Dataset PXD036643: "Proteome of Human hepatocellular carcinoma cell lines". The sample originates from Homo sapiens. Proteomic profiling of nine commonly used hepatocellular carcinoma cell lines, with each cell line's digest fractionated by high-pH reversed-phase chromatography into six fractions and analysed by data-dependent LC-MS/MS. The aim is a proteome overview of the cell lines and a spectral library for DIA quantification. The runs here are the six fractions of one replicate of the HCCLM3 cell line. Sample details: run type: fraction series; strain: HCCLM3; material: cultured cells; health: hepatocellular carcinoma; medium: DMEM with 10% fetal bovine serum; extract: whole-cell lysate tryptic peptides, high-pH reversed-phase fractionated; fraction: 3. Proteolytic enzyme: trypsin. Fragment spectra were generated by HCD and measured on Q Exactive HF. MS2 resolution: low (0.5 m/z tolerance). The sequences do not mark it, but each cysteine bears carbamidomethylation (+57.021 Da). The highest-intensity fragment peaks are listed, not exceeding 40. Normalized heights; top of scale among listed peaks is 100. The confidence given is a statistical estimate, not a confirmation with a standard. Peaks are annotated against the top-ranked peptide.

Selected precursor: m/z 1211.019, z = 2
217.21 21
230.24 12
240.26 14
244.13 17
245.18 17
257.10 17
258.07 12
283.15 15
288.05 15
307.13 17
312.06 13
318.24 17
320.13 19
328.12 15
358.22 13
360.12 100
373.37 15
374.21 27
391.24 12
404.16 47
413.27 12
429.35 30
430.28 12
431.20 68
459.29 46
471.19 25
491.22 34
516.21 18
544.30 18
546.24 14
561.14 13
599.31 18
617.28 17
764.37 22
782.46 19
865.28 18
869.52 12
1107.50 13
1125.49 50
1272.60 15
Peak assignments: 431.20 b4-NH3; 1125.49 y10; 404.16 y3; 491.22 y4; 374.21 b3-NH3; 764.37 y7; 865.28 y8; 544.30 b5-NH3; 307.13 y2; 244.13 b2; 1272.60 y11; 561.14 b5; 1107.50 y10-H2O; 391.24 b3
Leading candidate: QDFGLVEEACFPYTGTDSPCK (prob. 99%)
Modifications: only the fixed ones; Theoretical neutral mass: 2420.0301 Da; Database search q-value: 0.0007; Protein: Dipeptidyl peptidase 1 (CTSC, P53634); Position in protein: 312-332; Taxon: Homo sapiens; Observed mass: 2420.023 Da; Specificity: one end was not made by the enzyme